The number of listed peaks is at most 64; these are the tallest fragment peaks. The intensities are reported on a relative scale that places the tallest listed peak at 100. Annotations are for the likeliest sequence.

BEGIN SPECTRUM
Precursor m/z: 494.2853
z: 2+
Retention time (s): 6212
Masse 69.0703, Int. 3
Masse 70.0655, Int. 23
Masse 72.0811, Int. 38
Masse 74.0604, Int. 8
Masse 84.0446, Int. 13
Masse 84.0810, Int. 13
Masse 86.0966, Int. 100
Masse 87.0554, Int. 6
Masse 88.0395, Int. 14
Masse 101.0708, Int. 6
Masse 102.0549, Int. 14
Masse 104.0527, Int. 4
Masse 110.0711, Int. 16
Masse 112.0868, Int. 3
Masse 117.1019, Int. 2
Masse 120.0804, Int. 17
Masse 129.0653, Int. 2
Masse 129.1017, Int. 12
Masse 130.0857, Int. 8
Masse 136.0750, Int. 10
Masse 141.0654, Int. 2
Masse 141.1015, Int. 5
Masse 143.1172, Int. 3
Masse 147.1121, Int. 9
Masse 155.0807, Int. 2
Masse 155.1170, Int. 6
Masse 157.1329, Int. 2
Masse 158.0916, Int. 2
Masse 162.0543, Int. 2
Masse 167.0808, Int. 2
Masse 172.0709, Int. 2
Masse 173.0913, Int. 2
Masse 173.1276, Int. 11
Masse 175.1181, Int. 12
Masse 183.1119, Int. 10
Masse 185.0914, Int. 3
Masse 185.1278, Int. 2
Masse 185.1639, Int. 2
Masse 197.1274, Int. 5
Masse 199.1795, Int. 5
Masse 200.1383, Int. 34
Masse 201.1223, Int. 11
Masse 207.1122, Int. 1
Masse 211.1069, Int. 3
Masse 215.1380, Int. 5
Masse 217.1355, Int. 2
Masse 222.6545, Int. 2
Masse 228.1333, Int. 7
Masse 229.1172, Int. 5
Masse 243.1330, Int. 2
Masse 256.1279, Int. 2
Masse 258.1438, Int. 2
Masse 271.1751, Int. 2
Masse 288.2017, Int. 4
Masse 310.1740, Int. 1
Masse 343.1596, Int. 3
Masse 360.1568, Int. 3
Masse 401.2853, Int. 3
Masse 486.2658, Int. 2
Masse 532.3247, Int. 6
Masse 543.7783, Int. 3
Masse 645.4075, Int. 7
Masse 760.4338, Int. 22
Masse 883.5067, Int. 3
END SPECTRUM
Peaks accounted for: {"Imm-L/I": 86.0966, "a1": 87.0554, "Imm-D": 88.0395, "Imm-M": 104.0527, "Imm-R-NH3": 112.0868, "y1-NH3": 158.0916, "y1": 175.1181, "a2": 200.1383, "ID-CO internal": 201.1223, "b2-NH3": 211.1069, "b2": 228.1333, "ID internal": 229.1172, "y2-NH3": 271.1751, "y2": 288.2017, "b3": 343.1596, "DIM internal": 360.1568, "y3": 401.2853, "y4": 532.3247, "y5": 645.4075, "y6": 760.4338}
Possible identities:
* NIDIMIIR - 0.99
Precursor mass error: -2.3 ppm | Bonds covered: 6 of 7 | Protein: Isocitrate dehydrogenase [NAD] subunit, mitochondrial (IDH3G, A0A671XPW1) | Position in protein: 182-189

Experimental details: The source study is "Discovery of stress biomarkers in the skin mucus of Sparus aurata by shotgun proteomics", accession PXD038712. The sample material stems from Sparus aurata. Sample conditions: material: skin mucus; treatment: hypoxia. Protease for the digest: trypsin. Instrument for these spectra: Q Exactive.